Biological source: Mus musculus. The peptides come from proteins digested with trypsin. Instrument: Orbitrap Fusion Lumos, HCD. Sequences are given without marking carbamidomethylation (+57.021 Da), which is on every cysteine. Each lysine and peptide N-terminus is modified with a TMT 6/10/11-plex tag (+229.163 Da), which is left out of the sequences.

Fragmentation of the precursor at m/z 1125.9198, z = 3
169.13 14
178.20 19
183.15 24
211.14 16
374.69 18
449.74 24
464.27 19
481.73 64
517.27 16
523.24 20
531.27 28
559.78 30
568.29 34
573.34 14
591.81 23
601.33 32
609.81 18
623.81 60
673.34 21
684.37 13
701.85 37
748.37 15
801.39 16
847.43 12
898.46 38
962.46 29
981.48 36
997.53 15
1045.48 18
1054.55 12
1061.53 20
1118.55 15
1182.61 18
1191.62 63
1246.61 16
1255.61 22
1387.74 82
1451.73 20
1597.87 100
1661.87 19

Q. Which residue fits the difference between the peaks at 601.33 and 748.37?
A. With a residue mass of 147.04, methionine (M) with oxidation matches the gap of 147.04.

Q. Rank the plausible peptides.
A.
#1 YAHM[Oxidation]VDVGQVGVNVPIPVPLPM[Oxidation]FSFTGSR (very strong, 99%)

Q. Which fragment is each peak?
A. 183.15 -> int. PI-CO | 211.14 -> int. PI | 374.69 -> b4++ | 464.27 -> b2 | 481.73 -> b6++ | 523.24 -> y9++ | 531.27 -> b7++ | 559.78 -> b8++ | 573.34 -> a3 | 601.33 -> b3 | 623.81 -> b9++ | 673.34 -> b10++ | 684.37 -> b4-CH4SO | 701.85 -> b11++ | 748.37 -> b4 | 801.39 -> y7 | 847.43 -> b5 | 898.46 -> b6-CH4SO | 962.46 -> b6 | 981.48 -> y9-CH4SO | 997.53 -> b7-CH4SO | 1045.48 -> y9 | 1054.55 -> b8-CH4SO | 1061.53 -> b7 | 1118.55 -> b8 | 1182.61 -> b9-CH4SO | 1191.62 -> y11-CH4SO | 1246.61 -> b9 | 1255.61 -> y11 | 1387.74 -> y13-CH4SO | 1451.73 -> y13 | 1597.87 -> y15-CH4SO | 1661.87 -> y15

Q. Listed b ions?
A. b2, b3, b4, b5, b6, b7, b8, b9, b10 and b11.